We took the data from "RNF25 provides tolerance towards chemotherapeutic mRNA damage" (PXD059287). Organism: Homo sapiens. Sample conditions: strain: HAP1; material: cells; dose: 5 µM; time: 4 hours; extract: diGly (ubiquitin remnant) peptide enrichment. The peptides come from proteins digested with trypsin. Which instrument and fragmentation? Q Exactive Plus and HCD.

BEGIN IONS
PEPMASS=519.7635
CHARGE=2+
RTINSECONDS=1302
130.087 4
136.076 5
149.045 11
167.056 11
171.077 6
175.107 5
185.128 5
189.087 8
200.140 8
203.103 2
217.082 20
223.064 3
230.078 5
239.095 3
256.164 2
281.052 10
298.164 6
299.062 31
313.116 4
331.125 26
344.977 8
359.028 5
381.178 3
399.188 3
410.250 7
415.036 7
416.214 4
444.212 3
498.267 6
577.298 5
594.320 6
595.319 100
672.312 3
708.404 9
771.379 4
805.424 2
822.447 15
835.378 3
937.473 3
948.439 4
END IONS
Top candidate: TDNLPNQAR(+10)
Confidence: 0.99
Modified residues: a heavy SILAC label on R9; Chemical formula: C35[13C]6H69N11[15N]4O16; Share of listed intensity explained: 58%; Backbone bonds with an ion: 7 of 8; Measured neutral mass: 1037.512 Da; Stretches of unproven order: N6-Q7
Fragment annotation:
ion	m/z
y1	185.128
y2	256.164
y4	498.267
y5	595.319
y5^2+	298.164
y6	708.404
y7	822.447
y8	937.473
b2	217.082
b3	331.125
b4	444.212
y7-NH3	805.424
b3-H2O	313.116
a2	189.087
a4	416.214
int(DN)	230.078